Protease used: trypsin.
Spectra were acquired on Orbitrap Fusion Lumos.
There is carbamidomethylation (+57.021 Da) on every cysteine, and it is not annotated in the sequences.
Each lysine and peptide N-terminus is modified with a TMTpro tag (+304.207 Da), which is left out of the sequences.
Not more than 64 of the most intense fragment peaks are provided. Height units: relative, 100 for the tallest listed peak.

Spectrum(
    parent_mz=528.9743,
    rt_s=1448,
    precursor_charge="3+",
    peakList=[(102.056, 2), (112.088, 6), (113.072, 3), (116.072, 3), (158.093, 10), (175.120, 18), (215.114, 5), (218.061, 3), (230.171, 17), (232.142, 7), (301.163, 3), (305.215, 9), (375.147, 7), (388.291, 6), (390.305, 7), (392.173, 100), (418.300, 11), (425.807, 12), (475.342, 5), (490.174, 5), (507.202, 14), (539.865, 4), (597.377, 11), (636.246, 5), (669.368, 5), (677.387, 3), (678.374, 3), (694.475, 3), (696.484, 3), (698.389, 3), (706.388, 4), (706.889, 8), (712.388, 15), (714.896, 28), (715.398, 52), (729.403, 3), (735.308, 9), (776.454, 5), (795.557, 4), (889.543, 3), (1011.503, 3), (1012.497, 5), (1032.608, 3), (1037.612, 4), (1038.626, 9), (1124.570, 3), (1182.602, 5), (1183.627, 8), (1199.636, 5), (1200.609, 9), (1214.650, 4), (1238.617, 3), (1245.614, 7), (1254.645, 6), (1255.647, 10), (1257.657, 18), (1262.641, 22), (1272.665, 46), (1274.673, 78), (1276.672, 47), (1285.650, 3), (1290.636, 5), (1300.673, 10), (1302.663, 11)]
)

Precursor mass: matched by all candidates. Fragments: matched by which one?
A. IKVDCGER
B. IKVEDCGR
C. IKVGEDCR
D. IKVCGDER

B, which is IKVEDCGR. Ion matches (b and y): 6 for A, 12 for B, 6 for C and 6 for D.

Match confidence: 99%
Assignments:
mz,ion
102.056,imm. E
112.088,imm. R-NH3
158.093,y1-NH3
175.120,y1
215.114,y2-NH3
232.142,y2
305.215,tag ion
375.147,y3-NH3
390.305,a1
392.173,y3
418.300,b1
425.807,b2++
475.342,b3++
490.174,y4-NH3
507.202,y4
539.865,b4++
597.377,b5++
636.246,y5
677.387,b6++
735.308,y6
776.454,internal KVED